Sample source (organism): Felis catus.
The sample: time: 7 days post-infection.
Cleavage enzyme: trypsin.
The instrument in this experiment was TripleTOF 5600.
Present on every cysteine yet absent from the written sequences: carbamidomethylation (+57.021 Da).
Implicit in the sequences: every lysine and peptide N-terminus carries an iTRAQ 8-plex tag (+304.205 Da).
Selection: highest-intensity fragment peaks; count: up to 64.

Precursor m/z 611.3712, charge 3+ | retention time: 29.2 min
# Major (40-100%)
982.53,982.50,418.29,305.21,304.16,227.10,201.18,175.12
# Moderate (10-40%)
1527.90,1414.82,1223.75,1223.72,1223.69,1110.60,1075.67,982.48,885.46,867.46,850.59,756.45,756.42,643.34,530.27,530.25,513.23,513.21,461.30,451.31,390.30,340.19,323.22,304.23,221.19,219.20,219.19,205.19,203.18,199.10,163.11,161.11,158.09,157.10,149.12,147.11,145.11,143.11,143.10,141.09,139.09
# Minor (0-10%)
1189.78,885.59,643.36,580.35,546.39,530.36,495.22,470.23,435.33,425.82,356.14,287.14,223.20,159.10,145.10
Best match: IKPEILPEER
Assignment confidence: very high, 99%
Modified residues: only the fixed ones | Chemical formula: C69[13C]14H142N20[15N]2O23 | Calculated mass: 1831.1029 Da | Precursor neutral mass: 1831.092 Da | Order not fixed by the main ion series: P7-E8
Assignments: 175.12 = y1, 304.16 = y2, 530.25 = y4, 643.34 = y5, 756.42 = y6, 885.46 = y7, 982.53 = y8, 1414.82 = y9, 418.29 = b1, 850.59 = b2, 1189.78 = b5, 158.09 = y1-17, 287.14 = y2-17, 513.23 = y4-17, 867.46 = y7-18, 390.30 = a1, 340.19 = int PEI